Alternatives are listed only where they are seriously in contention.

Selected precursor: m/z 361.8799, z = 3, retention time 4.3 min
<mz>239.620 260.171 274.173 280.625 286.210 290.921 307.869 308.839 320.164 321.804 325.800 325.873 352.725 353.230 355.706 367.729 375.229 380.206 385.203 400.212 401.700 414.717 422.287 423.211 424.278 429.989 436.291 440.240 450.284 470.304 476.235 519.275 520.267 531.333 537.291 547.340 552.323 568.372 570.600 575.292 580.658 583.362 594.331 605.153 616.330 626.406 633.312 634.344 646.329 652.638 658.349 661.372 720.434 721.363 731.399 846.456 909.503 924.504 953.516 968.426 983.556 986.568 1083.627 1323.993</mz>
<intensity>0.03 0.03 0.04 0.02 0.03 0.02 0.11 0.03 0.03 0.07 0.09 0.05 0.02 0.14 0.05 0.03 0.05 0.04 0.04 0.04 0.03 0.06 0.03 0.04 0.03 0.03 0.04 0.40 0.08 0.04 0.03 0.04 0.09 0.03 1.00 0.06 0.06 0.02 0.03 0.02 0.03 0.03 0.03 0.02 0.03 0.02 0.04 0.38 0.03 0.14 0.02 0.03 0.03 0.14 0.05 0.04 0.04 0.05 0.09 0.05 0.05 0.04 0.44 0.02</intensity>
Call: RVPPPPHGAR
How sure: 0.99
Not ruled out: nothing close
Molecular formula: C48H78N18O11
Explained intensity: 56%
Backbone bonds with an ion: 5 of 9
Species: Homo sapiens
Observed mass: 1082.618 Da
Order not shown by the fragments: R1-P3, H7-A9
Annotated peaks:
y4	440.240
y5	537.291
y6	634.344
y7	731.399
b3	353.230
b4	450.284
b5	547.340
b5^2+	274.173
b9	909.503
y4-NH3	423.211
y5-NH3	520.267
a4	422.287
parent	1083.627

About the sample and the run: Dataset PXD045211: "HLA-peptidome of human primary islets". Organism(s): Homo sapiens. Sample conditions: material: pancreatic islets; clinical group: non-diabetic donor; treatment: none (untreated); extract: HLA class I-bound peptides (W6/32 immunoprecipitation). The samples were not digested with a protease. Note that the instrument was timsTOF SCP.